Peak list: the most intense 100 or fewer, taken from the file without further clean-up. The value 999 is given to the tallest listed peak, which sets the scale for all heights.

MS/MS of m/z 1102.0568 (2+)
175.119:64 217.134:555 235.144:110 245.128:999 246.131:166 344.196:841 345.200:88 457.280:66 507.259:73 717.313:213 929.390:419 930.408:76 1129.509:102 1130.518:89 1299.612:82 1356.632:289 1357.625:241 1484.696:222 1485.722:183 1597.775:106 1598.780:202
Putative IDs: {"YVPFVIQGGLSLPDESYYR": "99%"}
Formula: C104H151N23O30
Calculated monoisotopic mass: 2202.0997 Da
Mass error: -0.3 ppm
Matched intensity: 84%
Measured neutral mass: 2202.099 Da
Fragment matches:
175.119,y1
717.313,y5
929.390,y7
1129.509,y9
1299.612,y11
1356.632,y12
1484.696,y13
1597.775,y14
507.259,b4
245.128,b2-H2O
1598.780,b15-NH3
235.144,a2
344.196,VPF internal
457.280,PFVI internal
246.131,b2-H2O+i
345.200,VPF internal+i
1130.518,y9+i
1357.625,y12+i

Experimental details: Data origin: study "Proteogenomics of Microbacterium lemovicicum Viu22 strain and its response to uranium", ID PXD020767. The sample analysed here came from Microbacterium sp. LEw-1055. Sample conditions: strain: Viu22. The enzyme used for digestion was trypsin. The peptides were measured on Q Exactive HF.